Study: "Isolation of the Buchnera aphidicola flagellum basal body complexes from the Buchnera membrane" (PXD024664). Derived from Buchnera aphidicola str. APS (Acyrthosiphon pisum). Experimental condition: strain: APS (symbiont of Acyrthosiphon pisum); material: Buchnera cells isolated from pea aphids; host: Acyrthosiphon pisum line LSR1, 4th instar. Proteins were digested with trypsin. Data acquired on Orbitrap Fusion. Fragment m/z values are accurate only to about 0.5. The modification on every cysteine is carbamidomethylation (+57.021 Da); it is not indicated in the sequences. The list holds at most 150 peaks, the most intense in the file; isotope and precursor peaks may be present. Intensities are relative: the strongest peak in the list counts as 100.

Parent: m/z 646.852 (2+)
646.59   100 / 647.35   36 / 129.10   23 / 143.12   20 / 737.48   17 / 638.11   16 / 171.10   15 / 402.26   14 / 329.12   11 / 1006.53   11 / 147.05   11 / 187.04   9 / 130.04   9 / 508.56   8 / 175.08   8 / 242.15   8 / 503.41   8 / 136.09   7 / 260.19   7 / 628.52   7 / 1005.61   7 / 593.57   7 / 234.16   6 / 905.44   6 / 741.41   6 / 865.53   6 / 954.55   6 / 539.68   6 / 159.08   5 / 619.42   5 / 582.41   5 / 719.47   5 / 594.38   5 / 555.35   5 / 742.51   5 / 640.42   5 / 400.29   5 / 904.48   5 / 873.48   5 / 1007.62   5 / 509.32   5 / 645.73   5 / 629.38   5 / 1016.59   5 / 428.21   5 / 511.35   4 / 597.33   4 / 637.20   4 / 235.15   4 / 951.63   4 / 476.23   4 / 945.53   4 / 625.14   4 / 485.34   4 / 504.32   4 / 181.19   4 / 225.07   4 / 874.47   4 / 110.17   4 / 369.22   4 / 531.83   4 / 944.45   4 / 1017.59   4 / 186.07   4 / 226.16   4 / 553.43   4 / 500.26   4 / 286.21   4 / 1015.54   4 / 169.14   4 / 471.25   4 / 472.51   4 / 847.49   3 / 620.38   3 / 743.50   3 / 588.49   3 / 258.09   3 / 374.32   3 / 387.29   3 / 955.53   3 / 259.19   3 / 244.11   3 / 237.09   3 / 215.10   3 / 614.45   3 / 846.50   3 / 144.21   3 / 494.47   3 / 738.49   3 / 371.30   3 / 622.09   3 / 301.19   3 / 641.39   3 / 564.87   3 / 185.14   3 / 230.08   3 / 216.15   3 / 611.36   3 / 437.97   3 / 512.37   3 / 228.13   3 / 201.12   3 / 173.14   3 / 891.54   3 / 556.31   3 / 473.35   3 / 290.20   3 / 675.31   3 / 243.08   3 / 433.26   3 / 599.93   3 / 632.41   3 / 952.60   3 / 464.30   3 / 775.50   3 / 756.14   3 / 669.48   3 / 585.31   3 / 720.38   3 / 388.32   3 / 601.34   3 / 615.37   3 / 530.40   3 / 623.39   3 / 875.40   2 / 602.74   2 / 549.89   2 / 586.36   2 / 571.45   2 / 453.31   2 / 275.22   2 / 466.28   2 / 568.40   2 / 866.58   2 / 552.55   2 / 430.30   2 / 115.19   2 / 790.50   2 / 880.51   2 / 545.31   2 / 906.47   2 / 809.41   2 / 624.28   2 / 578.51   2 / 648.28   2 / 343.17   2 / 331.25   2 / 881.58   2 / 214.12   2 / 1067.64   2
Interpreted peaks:
  147.05 y1
  234.16 y2
  402.26 y4
  503.41 y5
  640.42 y6
  737.48 y7
  865.53 y8
  215.10 b2
  329.12 b3
  428.21 b4
  790.50 b7
  891.54 b8
  129.10 y1-H2O
  873.48 b8-H2O
  187.04 a2
  301.19 a3
  638.11 precursor-H2O^2
  110.17 immonium H
  738.49 y7 iso1
  866.58 y8 iso1
Sequence: VDNVKPHTPASK
Est. probability: 99%
PTMs: none; Molecular formula: C56H93N17O18; Theoretical neutral mass: 1291.6884 Da; Source protein: Probable serine protease do-like (degP, P57322)